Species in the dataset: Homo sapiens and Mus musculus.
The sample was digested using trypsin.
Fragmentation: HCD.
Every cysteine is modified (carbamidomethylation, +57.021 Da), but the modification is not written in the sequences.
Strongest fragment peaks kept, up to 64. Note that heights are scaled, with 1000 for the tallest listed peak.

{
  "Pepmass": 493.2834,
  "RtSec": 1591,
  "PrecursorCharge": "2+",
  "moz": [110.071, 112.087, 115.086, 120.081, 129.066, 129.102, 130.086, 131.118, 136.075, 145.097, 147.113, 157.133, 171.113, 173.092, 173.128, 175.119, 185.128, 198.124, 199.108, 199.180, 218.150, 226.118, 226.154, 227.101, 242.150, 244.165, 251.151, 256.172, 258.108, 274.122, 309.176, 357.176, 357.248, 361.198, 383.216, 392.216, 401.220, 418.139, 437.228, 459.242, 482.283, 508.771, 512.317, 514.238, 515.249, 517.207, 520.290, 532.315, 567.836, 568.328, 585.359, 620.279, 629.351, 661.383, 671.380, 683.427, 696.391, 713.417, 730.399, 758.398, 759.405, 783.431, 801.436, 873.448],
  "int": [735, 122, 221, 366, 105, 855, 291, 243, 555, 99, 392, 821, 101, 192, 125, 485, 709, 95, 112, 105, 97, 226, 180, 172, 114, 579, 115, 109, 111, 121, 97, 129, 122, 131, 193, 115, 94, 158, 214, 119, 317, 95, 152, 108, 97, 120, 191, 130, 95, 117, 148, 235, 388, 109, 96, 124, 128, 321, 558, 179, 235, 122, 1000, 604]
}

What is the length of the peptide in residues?
Residues: 9.

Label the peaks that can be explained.
175.119 y1 | 383.216 y3 | 482.283 y4 | 629.351 y5 | 730.399 y6 | 801.436 y7 | 401.220 y7 2+ | 185.128 b2 | 783.431 y7-H2O | 392.216 y7-H2O 2+ | 157.133 a2 | 110.071 immonium H | 112.087 immonium R-NH3 | 120.081 immonium F

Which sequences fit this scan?
ALATFVAHR, probability 99%
Looks chimeric with: ICQEVLPK, charge 2, m/z 493.77; its peaks: 147.113 y1 | 244.165 y2 | 274.122 b2 | 357.248 y3 | 585.359 y5 | 713.417 y6 | 873.448 y7